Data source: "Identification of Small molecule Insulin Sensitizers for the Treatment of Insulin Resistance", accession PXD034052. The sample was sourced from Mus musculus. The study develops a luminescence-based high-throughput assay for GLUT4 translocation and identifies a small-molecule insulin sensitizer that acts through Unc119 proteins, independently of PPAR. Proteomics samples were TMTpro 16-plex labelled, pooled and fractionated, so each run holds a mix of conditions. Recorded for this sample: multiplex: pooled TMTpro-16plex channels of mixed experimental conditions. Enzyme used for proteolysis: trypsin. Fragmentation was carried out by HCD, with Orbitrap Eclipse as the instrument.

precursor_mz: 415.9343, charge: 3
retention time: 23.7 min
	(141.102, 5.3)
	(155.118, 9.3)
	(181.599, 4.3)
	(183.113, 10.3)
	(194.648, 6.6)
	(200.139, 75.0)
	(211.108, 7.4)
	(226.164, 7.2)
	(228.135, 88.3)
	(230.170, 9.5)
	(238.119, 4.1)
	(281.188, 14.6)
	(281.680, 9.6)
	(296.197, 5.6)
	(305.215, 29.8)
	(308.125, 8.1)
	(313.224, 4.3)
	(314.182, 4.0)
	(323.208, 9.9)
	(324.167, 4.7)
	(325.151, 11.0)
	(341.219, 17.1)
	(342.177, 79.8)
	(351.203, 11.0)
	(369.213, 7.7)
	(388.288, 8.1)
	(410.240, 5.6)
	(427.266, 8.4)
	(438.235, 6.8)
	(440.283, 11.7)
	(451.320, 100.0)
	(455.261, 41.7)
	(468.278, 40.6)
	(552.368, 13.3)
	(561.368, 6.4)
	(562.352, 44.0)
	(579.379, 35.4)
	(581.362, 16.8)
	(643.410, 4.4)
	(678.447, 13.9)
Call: NINLIVQK(tmtpro)
How sure: near certain, 99%
Formula: C50[13C]7H101N13[15N]2O15; Calculated mass: 1244.7777 Da; Precursor mass error: +2.7 ppm; Intensity explained: 74%; Order taken from the database: N1-I2
Peak labels: y1 +K(tmtpro) = 451.320, y1++ = 226.164, y2 +Q = 579.379, y3 +V = 678.447, b2 +NI = 228.135, b3 +N = 342.177, b4 +L = 455.261, y2-H2O = 561.368, y2-NH3 = 562.352, y2-NH3++ = 281.680, b2-NH3 = 211.108, b3-H2O = 324.167, b3-NH3 = 325.151, b4-NH3 = 438.235, a2 = 200.139, a3 = 314.182, a4 = 427.266, internal INL = 341.219, intact tag = 305.215